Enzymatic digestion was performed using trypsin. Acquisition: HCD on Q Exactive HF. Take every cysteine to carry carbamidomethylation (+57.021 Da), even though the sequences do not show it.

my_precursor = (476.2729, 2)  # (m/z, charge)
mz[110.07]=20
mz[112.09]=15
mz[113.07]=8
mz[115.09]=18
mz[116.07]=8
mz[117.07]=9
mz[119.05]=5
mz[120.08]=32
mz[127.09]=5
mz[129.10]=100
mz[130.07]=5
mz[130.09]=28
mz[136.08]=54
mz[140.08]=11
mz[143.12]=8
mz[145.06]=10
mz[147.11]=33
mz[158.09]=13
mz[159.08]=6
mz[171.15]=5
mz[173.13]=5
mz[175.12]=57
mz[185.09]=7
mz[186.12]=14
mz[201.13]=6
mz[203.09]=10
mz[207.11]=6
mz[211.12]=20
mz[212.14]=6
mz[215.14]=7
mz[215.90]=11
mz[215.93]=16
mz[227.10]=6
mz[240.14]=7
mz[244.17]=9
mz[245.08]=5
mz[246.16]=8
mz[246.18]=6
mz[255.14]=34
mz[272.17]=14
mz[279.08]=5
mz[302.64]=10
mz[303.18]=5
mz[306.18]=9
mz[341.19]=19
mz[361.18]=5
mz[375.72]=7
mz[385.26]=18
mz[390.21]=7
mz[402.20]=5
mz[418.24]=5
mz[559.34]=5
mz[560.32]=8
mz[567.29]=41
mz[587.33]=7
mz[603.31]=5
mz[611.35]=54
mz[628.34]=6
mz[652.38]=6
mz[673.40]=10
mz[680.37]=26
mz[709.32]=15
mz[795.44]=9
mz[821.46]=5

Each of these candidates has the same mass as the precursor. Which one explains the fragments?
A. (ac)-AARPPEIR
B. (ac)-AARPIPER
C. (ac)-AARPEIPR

It is C, (ac)-AARPEIPR.

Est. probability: 0.99
Explained peaks:
112.09	R-NH3 immonium
158.09	y1-NH3
175.12	y1
185.09	b2
255.14	y2-NH3
272.17	y2
306.18	y5++
341.19	b3
375.72	y6-NH3++
385.26	y3
567.29	b5
611.35	y5
652.38	a6
680.37	b6
821.46	y7-NH3